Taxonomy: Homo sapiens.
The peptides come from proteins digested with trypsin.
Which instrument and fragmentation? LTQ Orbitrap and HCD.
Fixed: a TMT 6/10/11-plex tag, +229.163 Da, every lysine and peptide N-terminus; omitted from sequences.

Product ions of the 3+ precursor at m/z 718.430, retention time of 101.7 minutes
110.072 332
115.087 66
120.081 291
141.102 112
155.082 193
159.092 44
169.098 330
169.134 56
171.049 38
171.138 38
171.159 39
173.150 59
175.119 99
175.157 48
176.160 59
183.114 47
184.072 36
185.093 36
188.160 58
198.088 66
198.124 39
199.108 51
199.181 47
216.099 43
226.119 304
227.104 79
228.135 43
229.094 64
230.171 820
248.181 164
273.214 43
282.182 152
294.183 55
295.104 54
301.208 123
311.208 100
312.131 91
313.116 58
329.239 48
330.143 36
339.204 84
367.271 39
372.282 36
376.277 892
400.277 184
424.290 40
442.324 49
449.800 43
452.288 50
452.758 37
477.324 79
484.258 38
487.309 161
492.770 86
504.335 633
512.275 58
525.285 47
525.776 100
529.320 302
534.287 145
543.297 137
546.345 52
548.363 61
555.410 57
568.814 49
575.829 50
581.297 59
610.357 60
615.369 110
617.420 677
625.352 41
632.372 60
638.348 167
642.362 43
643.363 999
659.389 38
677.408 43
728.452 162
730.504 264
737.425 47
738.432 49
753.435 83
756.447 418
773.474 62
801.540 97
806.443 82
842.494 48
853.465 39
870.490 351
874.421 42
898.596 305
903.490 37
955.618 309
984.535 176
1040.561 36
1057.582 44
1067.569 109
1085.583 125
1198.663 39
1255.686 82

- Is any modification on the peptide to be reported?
  No, none to report.

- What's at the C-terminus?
  The residue is lysine (K).

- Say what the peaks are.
  - internal PA-CO, 141.10
- internal GP, 155.08
- internal PA, 169.10
- internal NT-H2O, 198.09
- internal NT, 216.10
- internal GPA, 226.12
- internal NI, 228.14
- internal NN, 229.09
- cleaved tag, 230.17
- a1, 273.21
- internal PAL, 282.18
- b1, 301.21
- internal NNT-H2O, 312.13
- internal NNT, 330.14
- internal LGPA, 339.20
- a2, 372.28
- y1, 376.28
- b2, 400.28
- y6 2+, 449.80
- y2-NH3, 487.31
- y2, 504.34
- b3, 529.32
- a4, 615.37
- y3, 617.42
- b4-H2O, 625.35
- b4, 643.36
- a5, 728.45
- y4, 730.50
- b5-H2O, 738.43
- b5, 756.45
- y5, 801.54
- a6, 842.49
- b6-NH3, 853.47
- b6, 870.49
- y6, 898.60
- y7, 955.62
- b7, 984.54
- a8, 1057.58
- b8-H2O, 1067.57
- b8, 1085.58
- b9, 1198.66
- b10, 1255.69

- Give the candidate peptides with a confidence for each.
    AVENINNTLGPALLQK, probability 0.99

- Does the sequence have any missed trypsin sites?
  None.

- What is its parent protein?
  Beta-enolase (ENO3, P13929), residues 65 to 80.